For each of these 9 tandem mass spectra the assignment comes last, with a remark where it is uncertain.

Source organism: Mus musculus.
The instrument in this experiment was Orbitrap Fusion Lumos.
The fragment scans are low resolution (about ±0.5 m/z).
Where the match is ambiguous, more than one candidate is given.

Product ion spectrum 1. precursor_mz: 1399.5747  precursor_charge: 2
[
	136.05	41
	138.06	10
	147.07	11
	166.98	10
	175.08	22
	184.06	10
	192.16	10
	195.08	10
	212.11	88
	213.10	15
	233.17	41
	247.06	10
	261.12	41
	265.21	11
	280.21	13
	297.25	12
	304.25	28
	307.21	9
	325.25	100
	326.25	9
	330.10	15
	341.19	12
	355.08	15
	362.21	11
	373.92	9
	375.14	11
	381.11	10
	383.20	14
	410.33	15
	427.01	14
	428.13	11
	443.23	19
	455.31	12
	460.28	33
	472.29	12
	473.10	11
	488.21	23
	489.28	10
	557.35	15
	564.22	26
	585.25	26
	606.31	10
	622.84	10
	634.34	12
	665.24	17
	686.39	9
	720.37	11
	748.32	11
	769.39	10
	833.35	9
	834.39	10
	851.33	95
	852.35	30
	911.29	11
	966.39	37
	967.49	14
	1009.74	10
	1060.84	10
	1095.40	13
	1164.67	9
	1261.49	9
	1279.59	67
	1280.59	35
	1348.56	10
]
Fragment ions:
y1	175.08
b2-H2O	247.06
b2	265.21
y2	304.25
b3	362.21
y4	564.22
y5	665.24
y6-H2O	833.35
y6	851.33
y6 M+1	852.35
y7	966.39
y7 M+1	967.49
y8	1095.40
y10-H2O	1261.49
y10	1279.59
y10 M+1	1280.59
y11-H3PO4	1348.56
Peptide candidates:
* YTPYPNLYPDQS(ph)PSEDWTMEER (95%)
Theoretical neutral mass: 2797.1255 Da
Backbone bonds with an ion: 10 of 21

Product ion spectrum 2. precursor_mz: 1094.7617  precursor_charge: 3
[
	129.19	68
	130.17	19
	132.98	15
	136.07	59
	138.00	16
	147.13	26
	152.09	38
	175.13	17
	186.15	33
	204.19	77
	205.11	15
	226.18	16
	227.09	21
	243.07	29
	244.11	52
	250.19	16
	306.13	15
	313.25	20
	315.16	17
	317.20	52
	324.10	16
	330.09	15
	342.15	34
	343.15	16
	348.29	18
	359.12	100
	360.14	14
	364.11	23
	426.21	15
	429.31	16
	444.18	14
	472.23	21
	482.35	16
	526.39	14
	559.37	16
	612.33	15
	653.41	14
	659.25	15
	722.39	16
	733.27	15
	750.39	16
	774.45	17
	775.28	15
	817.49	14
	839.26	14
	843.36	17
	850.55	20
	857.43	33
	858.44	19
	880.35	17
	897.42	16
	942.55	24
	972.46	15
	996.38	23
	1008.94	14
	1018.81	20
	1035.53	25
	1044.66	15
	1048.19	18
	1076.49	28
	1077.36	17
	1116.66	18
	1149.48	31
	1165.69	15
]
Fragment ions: -
Peptide candidates: no reliable match

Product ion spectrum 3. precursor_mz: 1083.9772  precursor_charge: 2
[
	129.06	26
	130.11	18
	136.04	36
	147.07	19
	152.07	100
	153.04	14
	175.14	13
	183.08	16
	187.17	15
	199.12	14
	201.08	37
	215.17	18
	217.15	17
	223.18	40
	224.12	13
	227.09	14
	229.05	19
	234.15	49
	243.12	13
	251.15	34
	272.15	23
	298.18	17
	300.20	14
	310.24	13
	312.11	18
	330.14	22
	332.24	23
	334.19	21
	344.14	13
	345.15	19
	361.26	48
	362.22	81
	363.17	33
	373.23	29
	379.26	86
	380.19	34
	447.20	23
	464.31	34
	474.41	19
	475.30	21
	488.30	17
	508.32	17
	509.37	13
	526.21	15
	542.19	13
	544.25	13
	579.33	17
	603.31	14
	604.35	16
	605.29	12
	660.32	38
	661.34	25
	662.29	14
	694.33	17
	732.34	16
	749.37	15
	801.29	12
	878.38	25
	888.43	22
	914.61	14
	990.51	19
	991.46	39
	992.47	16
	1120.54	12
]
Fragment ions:
y1-H2O	129.06
y1	147.07
y2-NH3	217.15
y2	234.15
y3-H2O	345.15
b3-H2O	361.26
b3-NH3	362.22
b3	379.26
y4-NH3	447.20
y4	464.31
b4-H2O	474.41
b4-NH3	475.30
y5	579.33
b5-H2O	603.31
b5-NH3	604.35
b6-H2O	660.32
y6	694.33
b7-NH3	732.34
b7	749.37
y8-H3PO4	878.38
y17-H3PO4 2+	914.61
y9-H3PO4	991.46
y9-H3PO4 M+1	992.47
y10-H3PO4	1120.54
Peptide candidates:
* QLHIEGASLELS(ph)DDDTESK (75%)
* QLHIEGAS(ph)LELSDDDTESK (20%)
Same sequence; the site is what is uncertain.

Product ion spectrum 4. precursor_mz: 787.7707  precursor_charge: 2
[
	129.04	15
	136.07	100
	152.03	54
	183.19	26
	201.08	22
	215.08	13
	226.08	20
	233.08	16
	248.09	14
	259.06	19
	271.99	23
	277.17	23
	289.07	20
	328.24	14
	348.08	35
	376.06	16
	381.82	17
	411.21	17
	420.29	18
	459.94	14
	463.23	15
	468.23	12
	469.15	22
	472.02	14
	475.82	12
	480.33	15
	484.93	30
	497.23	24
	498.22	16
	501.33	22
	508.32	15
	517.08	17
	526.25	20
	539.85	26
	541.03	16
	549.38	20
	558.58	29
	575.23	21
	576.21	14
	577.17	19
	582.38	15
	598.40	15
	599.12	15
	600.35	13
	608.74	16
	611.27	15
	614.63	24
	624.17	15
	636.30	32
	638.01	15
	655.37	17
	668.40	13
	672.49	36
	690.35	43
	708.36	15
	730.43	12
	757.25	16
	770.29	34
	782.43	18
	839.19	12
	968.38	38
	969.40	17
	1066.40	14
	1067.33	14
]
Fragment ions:
y2-H2O or b3-NH3	215.08
y2	233.08
b9-H3PO4 2+	420.29
a5 or b9 2+	469.15
b10-H3PO4 2+	484.93
b5	497.23
b6	598.40
b13-H3PO4 2+ or y11 2+	672.49
b8-H3PO4	782.43
b9-H3PO4	839.19
b10-H3PO4	968.38
b10-H3PO4 M+1	969.40
b10	1066.40
Peptide candidates:
* GSSQHTDS(ph)GEM(ox)EVD (65%)
* GSS(ph)QHTDSGEM(ox)EVD (10%)
* GSSQHT(ph)DSGEM(ox)EVD (10%)
* GS(ph)SQHTDSGEM(ox)EVD (5%)
Same sequence; the site is what is uncertain.

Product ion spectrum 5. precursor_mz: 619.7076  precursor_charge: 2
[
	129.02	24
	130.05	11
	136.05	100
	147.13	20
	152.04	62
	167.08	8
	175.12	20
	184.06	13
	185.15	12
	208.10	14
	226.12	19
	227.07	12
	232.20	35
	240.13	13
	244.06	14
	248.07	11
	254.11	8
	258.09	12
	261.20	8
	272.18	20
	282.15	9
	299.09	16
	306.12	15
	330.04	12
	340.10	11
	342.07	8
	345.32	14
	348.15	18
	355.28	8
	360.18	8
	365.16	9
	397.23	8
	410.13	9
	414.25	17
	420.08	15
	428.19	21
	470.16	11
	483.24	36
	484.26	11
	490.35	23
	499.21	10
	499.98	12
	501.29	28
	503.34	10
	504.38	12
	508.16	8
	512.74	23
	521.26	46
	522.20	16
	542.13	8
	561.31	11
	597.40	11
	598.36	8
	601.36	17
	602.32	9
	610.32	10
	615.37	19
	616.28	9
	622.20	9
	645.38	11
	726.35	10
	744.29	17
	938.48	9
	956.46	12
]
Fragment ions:
y1	175.12
b2-H3PO4	184.06
y2	232.20
a2	254.11
b2	282.15
b3-H3PO4	299.09
y3	345.32
b3	397.23
y4-H3PO4	414.25
b4-H3PO4	428.19
y5-H3PO4	501.29
b4-H2O	508.16
b5-H3PO4	542.13
y6-H3PO4	615.37
y6-H3PO4 M+1	616.28
b5-H2O	622.20
y7-H3PO4	744.29
Peptide candidates:
* NS(ph)DENSS(ph)IGR (70%)
* NS(ph)DENS(ph)SIGR (25%)
Same sequence; the site is what is uncertain.

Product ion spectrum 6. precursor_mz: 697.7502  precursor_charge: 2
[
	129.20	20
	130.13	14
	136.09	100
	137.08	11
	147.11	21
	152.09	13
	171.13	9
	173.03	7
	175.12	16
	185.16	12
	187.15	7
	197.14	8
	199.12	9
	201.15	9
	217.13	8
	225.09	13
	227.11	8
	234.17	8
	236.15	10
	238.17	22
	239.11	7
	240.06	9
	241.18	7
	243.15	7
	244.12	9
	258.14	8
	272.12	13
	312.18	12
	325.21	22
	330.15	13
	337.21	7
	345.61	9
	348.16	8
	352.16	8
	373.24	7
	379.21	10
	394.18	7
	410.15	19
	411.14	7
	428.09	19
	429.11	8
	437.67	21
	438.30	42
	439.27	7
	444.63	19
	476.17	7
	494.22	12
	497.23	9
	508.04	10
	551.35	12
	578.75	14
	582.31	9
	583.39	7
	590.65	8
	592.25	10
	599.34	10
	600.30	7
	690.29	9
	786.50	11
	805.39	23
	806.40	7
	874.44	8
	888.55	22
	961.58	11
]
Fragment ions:
y1-H2O	129.20
y1	147.11
b3-H3PO4	238.17
y2-H2O	258.14
b4-H3PO4	325.21
y3	379.21
y7-H2O 2+	394.18
y4-H2O	476.17
y4	494.22
y10 2+	578.75
b7-H3PO4 or y6-H2O	690.29
y7	805.39
y7 M+1	806.40
y8-H3PO4	874.44
y9-H3PO4	961.58
Peptide candidates:
* S(ph)APSS(ph)PTLDCEK (95%)
Theoretical neutral mass: 1393.4874 Da
Backbone bonds with an ion: 5 of 11

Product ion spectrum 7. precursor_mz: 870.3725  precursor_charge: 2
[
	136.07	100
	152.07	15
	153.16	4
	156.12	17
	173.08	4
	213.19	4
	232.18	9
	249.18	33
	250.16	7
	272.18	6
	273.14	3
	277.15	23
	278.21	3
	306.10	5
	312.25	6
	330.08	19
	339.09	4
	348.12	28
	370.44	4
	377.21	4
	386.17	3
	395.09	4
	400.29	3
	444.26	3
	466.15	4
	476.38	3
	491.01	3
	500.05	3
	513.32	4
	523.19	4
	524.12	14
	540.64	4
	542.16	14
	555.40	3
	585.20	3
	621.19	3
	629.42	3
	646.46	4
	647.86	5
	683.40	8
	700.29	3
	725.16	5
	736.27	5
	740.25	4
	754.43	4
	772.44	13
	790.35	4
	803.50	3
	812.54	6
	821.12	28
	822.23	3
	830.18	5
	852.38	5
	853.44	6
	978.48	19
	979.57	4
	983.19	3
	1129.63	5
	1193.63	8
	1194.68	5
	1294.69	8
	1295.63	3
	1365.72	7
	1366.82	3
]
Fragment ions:
y1	156.12
y2	213.19
a2	249.18
b2	277.15
b3-H2O	330.08
y4-H2O	339.09
b3	348.12
y5	444.26
y6-H3PO4	513.32
y13-H3PO4 2+	647.86
y8-H3PO4	725.16
prec-H3PO4 2+	821.12
y10-H3PO4	978.48
b10	1129.63
y12-H3PO4	1193.63
y12-H3PO4 M+1	1194.68
y13-H3PO4	1294.69
y13-H3PO4 M+1	1295.63
Peptide candidates:
* YLATSQPRPDS(ph)SGSGH (60%)
* YLATSQPRPDSS(ph)GSGH (20%)
* YLATSQPRPDSSGS(ph)GH (15%)
Same sequence; the site is what is uncertain.

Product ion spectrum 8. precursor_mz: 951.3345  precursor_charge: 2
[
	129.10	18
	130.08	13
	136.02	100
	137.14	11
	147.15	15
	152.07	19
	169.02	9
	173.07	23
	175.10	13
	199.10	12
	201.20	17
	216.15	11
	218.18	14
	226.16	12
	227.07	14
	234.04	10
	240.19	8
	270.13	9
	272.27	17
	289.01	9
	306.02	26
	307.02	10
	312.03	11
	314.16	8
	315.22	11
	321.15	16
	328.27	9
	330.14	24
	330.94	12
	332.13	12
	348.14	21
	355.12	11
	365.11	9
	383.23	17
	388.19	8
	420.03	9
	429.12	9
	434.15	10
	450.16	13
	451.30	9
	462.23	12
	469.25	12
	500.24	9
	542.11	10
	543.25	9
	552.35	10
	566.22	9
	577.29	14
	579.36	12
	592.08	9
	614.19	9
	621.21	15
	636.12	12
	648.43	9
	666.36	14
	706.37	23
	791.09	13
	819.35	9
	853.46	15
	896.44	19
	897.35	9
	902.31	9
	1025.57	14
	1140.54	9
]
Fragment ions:
y1-H2O	129.10
y1	147.15
a2	173.07
b2	201.20
y2-H2O	216.15
y2	234.04
b3-H3PO4	270.13
y3	321.15
y4	450.16
a5	500.24
y5	579.36
y6	666.36
y8	896.44
y8 M+1	897.35
y9	1025.57
y10	1140.54
Peptide candidates:
* AES(ph)CGSFDETESEESSK (60%)
* AESCGS(ph)FDETESEESSK (40%)
Same sequence; the site is what is uncertain.

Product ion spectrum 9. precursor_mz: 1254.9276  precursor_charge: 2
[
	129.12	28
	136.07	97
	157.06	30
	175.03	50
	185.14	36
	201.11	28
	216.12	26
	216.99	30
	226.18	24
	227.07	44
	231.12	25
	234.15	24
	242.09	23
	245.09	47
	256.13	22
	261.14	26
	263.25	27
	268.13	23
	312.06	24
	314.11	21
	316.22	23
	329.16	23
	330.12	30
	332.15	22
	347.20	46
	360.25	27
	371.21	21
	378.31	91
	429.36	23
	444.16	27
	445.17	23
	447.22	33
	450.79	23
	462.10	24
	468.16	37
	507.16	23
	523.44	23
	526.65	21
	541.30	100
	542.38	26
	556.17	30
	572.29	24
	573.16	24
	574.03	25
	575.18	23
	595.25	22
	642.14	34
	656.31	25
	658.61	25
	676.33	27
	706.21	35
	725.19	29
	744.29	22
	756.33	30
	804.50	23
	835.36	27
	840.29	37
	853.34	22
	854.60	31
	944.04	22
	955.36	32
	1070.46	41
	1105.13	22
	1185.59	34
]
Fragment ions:
y1-H2O	129.12
immonium Y	136.07
a2	175.03
b2-H2O	185.14
y2-H2O	216.12
y2	234.15
b3-H2O	242.09
b4-H2O	329.16
b4	347.20
y4-H2O	360.25
y4	378.31
b5-H2O	444.16
b5	462.10
y5	541.30
y5 M+1	542.38
b6-H2O	573.16
y11 2+	642.14
y6	656.31
b7	706.21
y7-H3PO4	725.19
b8-H2O	835.36
y8-H3PO4	840.29
b8	853.34
y9-H3PO4	955.36
y10-H3PO4	1070.46
y20-H3PO4 2+	1105.13
y11-H3PO4	1185.59
Peptide candidates:
* DSGSDEDFLMEDDDDS(ph)DYGSSK (99%)
Theoretical neutral mass: 2507.8319 Da
Backbone bonds with an ion: 9 of 21